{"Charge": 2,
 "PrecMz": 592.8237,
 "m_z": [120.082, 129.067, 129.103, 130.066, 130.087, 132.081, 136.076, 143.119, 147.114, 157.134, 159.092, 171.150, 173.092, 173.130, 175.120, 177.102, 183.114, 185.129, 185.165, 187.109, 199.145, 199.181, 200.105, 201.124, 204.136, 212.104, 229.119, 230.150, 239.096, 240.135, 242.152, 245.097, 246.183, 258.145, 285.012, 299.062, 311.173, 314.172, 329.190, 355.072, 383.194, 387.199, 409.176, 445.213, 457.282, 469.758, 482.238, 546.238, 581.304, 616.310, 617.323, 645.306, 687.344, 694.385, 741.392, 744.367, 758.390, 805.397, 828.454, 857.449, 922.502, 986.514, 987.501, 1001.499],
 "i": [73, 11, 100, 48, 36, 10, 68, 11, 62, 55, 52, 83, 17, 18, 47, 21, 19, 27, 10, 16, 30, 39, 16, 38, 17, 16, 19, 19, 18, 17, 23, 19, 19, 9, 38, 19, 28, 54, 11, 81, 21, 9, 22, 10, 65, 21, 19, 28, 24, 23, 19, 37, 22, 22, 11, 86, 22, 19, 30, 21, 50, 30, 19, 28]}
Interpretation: VVDLIVHM[+15.9949]S[+27.9949]K
Chance of being right: 90%
Modified residues: oxidation on M8 and formylation on S9
Chemical formula: C52H89N13O16S
Calculated monoisotopic mass: 1183.6271 Da
Precursor mass error: +4.9 ppm
Backbone bonds with an ion: 7 of 9
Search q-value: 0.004
Precursor neutral mass: 1183.633 Da
Stretches of unproven order: M8-S9
Peak labels: 129.103: y1-H2O; 171.150: a2; 147.114: y1; 314.172: b3; 922.502: y8-CH4SO; 645.306: y5; 130.087: y1-NH3; 986.514: y8; 199.145: b2; 546.238: y4; 581.304: y5-CH4SO; 758.390: y6; 409.176: y3; 482.238: y4-CH4SO

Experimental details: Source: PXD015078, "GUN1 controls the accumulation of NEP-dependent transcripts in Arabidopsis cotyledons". The sample under study is from Arabidopsis thaliana. Sample details: strain: Col-0; genotype: wild type; material: seedlings (cotyledons); treatment: none (no lincomycin); time: 6 days after sowing; extract: soluble protein fraction. Proteolysis was carried out with trypsin. Spectra from Q Exactive.